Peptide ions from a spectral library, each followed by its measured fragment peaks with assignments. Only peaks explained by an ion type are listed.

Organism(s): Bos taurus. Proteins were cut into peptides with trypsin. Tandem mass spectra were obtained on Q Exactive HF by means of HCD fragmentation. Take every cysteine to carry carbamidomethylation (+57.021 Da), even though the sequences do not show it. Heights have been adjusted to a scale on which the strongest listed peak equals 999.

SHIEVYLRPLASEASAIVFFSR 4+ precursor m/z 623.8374
159.077 59 AS internal
175.119 151 y1
219.150 59 VF-CO internal
225.098 528 b2
245.125 41 y2-NH3
247.144 52 VF internal
262.151 105 y2
338.182 256 b3
392.190 53 y3-NH3
409.220 373 y3
467.224 108 b4
539.262 49 y4-NH3
556.287 999 y4
566.291 95 b5
655.355 886 y5
768.441 229 y6
818.433 105 b15-H2O++
839.475 77 y7
854.448 57 b16-NH3++
998.535 93 b8
Reliability: confident

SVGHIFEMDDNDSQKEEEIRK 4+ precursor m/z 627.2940
147.113 295 y1
159.113 940 a2
381.192 181 b4
416.297 172 y3
494.271 163 b5
545.347 150 y4
573.812 162 y9++
641.337 179 b6
737.357 999 y12-NH3++
745.859 148 y12++
770.383 526 b7
803.417 221 y6
931.520 214 y7
Reliability: confident

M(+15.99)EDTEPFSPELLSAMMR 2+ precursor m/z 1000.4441
175.119 254 y1
213.087 116 b2-CH4SO
259.074 115 b2-H2O
277.086 254 b2
332.160 128 PFS internal
392.112 277 b3
475.153 212 b4-H2O
493.162 186 b4
595.274 188 y5
604.193 184 b5-H2O
622.201 198 b5
1047.532 449 y9
1134.564 139 y10
1378.681 999 y12
Reliability: confident